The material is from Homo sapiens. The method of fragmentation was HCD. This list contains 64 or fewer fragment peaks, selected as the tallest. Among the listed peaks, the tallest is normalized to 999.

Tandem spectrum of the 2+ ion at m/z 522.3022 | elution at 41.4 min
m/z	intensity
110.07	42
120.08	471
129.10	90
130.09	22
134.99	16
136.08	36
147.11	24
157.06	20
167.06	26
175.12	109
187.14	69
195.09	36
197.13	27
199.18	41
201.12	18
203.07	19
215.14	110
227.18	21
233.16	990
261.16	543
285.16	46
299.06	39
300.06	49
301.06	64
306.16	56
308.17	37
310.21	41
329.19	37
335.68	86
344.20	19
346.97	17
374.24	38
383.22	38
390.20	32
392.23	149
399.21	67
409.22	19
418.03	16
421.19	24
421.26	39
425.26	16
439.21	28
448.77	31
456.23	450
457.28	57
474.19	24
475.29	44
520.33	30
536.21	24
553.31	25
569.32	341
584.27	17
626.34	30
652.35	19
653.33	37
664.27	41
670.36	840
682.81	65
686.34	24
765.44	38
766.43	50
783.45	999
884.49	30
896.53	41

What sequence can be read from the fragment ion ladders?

For the precursor at m/z 522.3022 in charge state 2+, the neutral mass is 1042.590 Da.

y ladder (C-terminus first), start = water + proton (19.018):
y1 175.12: +156.10 = R
y3 399.21: +224.09 = a gap (could be H + S, in either order)
y4 456.23: +57.02 = G
y5 569.32: +113.09 = L/I
y6 670.36: +101.04 = T
y7 783.45: +113.09 = L/I
y8 896.53: +113.08 = L/I
Last y -> MH+ (whole peptide): 147.07 = F

Beginning at a proton (1.007), read the b ions from the N-terminus:
b2 261.16: +260.15 = a gap (could be F + L/I, in either order)
b3 374.24: +113.08 = L/I
b4 475.29: +101.05 = T

The steps fix FLLTLG[224.09 Da]R, where a mass stands for residues that they leave open. L stands for leucine or isoleucine, which have the same mass.

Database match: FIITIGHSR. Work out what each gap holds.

HS accounts for the 224.09 gap (calc. 224.091).
Total: 1042.592 Da calculated, 1042.590 Da from the precursor.

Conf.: 0.99
Annotated peaks: 110.07 immonium H; 120.08 immonium F; 175.12 y1; 187.14 internal IT-CO; 195.09 internal GH; 197.13 internal IT-H2O; 199.18 internal II-CO; 215.14 internal IT; 227.18 internal II; 233.16 a2; 261.16 b2; 285.16 y5++; 308.17 internal IGH; 335.68 y6++; 374.24 b3; 383.22 y7-H2O++; 392.23 y7++; 399.21 y3; 409.22 internal TIGH; 439.21 y4-NH3; 448.77 y8++; 456.23 y4; 457.28 b4-H2O; 475.29 b4; 569.32 y5; 652.35 y6-H2O; 653.33 y6-NH3; 670.36 y6; 765.44 y7-H2O; 766.43 y7-NH3; 783.45 y7; 896.53 y8